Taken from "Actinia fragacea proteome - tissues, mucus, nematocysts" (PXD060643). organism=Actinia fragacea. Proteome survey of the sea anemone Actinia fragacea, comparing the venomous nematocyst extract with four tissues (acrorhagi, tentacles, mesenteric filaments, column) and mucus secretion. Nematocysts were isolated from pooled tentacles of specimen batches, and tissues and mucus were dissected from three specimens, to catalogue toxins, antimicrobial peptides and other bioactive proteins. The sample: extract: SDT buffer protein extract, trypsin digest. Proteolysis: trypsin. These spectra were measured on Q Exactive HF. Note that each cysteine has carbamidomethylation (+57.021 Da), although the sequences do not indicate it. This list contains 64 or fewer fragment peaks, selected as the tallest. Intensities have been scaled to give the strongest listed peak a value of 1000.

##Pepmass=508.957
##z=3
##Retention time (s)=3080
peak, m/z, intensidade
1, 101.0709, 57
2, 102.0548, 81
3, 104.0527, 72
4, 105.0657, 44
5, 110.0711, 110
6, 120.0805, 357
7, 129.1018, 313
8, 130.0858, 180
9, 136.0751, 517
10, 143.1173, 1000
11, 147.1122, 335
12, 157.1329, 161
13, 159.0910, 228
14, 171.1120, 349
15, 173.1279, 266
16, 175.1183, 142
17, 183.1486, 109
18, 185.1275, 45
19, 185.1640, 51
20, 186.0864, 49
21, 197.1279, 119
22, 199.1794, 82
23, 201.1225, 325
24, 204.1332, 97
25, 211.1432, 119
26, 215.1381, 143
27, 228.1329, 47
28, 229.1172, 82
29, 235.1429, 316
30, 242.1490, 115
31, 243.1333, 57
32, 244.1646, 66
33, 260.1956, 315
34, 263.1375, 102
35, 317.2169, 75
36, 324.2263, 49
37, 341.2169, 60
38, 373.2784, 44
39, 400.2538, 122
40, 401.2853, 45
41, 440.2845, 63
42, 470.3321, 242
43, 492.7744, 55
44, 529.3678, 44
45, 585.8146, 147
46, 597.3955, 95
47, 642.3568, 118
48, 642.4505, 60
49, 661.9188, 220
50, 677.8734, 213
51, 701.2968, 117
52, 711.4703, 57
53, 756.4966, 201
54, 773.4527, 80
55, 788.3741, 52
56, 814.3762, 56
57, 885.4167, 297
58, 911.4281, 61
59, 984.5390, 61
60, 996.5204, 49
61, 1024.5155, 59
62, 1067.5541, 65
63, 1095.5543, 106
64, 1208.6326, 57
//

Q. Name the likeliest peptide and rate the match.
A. GLALWNERDPILK - 0.99

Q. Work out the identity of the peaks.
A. a2 143.1173, b2 171.1120, y1 147.1122, y2 260.1956, y1-18 129.1018, y4 470.3321, immonium W 159.0910, y11(2+) 677.8734, y1-17 130.0858, y9(2+) 585.8146, y10(2+) 642.3568, b3 242.1490, immonium E 102.0548, y8 984.5390, y8(2+) 492.7744, internal-PIL 324.2263, y3 373.2784

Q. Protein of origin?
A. Uncharacterized protein YMR196W-like isoform X1 (LOC116293963, A0A6P8HXD4, Actinia tenebrosa), residues 123 to 135.

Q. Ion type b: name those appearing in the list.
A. b2 and b3.

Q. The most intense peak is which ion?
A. m/z 143.1173: a2, the first 2 residues (GL), charge 1+, minus CO.

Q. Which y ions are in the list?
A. y1, y2, y3, y4, y8, y9, y10 and y11.